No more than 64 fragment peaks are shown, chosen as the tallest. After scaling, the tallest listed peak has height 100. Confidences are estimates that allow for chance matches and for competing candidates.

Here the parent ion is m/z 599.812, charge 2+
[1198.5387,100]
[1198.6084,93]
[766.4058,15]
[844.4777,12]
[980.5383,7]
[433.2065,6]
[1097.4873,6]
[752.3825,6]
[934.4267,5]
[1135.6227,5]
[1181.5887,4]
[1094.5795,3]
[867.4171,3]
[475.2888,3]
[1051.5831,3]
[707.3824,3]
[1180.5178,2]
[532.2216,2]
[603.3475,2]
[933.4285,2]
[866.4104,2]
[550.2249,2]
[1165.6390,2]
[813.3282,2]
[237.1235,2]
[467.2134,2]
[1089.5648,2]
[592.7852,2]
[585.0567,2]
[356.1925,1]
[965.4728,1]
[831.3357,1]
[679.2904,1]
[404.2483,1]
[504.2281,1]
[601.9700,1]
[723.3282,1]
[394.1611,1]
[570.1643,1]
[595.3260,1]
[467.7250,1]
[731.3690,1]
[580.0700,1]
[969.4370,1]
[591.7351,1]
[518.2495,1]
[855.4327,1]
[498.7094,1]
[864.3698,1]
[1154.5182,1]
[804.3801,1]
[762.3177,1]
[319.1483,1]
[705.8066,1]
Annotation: {"404.2483": "y4", "475.2888": "y5", "603.3475": "y6", "766.4058": "y7", "980.5383": "y8", "1051.5831": "y9", "433.2065": "b3", "866.4104": "b7", "965.4728": "b8", "731.3690": "b6-CH4SO", "518.2495": "b9-NH3^2+", "1198.6084": "precursor"}
Ranked matches:
1) M[+15.9949]AK[+86.0368]YQAAVSK (tentative)
Observed mass: 1197.609 Da

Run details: The biological source of the sample is Mus musculus. Conditions of this sample: material: kidney. The protein sample was treated with trypsin for digestion. Tandem mass spectra were obtained on timsTOF Pro. The peak lists were processed by MaxQuant, which moves fragments of known charge to their 1+ m/z.